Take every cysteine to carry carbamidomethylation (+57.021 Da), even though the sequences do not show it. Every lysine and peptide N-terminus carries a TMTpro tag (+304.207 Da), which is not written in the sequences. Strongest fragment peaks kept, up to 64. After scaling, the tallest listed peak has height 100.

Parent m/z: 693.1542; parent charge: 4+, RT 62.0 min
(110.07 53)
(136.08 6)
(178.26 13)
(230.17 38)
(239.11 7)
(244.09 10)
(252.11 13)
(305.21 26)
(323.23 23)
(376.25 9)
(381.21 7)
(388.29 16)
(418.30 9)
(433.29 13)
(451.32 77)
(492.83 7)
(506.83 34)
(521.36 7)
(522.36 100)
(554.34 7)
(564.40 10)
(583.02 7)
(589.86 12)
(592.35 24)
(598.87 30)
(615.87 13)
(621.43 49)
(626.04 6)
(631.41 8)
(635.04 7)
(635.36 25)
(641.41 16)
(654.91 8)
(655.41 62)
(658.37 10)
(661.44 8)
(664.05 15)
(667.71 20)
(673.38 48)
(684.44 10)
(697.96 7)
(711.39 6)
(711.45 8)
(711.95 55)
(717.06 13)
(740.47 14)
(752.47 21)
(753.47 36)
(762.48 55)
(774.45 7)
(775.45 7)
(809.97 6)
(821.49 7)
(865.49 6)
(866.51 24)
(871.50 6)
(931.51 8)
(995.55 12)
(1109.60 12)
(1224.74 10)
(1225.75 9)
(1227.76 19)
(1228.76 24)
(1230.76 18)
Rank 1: AGKFPSLLTHNENMVAK
ID confidence: confident
Other candidates: none found
Modifications: only the fixed ones
Elemental formula: C106[13C]21H208N26[15N]6O33S
Monoisotopic mass: 2768.5829 Da
From protein: Large ribosomal subunit protein uL1 (Rpl10a, P53026)
Location: 131-147
Neutral mass: 2768.588 Da
Fragment assignments:
(110.07 53) = immonium H
(136.08 6) = none
(178.26 13) = none
(230.17 38) = none
(239.11 7) = TH internal
(244.09 10) = NE internal
(252.11 13) = HN internal
(305.21 26) = cleaved tag
(323.23 23) = none
(376.25 9) = b1
(381.21 7) = none
(388.29 16) = none
(418.30 9) = none
(433.29 13) = b3(2+)
(451.32 77) = y1
(492.83 7) = none
(506.83 34) = b4(2+)
(521.36 7) = none
(522.36 100) = y2
(554.34 7) = b10(3+)
(564.40 10) = none
(583.02 7) = none
(589.86 12) = b6-H2O(2+)
(592.35 24) = b11(3+)
(598.87 30) = b6(2+)
(615.87 13) = none
(621.43 49) = y3
(626.04 6) = none
(631.41 8) = none
(635.04 7) = none
(635.36 25) = b12(3+)
(641.41 16) = none
(654.91 8) = none
(655.41 62) = b7(2+)
(658.37 10) = none
(661.44 8) = none
(664.05 15) = none
(667.71 20) = none
(673.38 48) = b13(3+)
(684.44 10) = none
(697.96 7) = none
(711.39 6) = none
(711.45 8) = none
(711.95 55) = b8(2+)
(717.06 13) = b14(3+)
(740.47 14) = none
(752.47 21) = y4
(753.47 36) = b9-H2O(2+)
(762.48 55) = b9(2+)
(774.45 7) = none
(775.45 7) = none
(809.97 6) = none
(821.49 7) = none
(865.49 6) = none
(866.51 24) = y5
(871.50 6) = none
(931.51 8) = none
(995.55 12) = y6
(1109.60 12) = y7
(1224.74 10) = none
(1225.75 9) = none
(1227.76 19) = none
(1228.76 24) = none
(1230.76 18) = none

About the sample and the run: The sample comes from Mus musculus. Experimental condition: material: heart. The proteins had been digested by trypsin. Instrument: Orbitrap Fusion Lumos, HCD.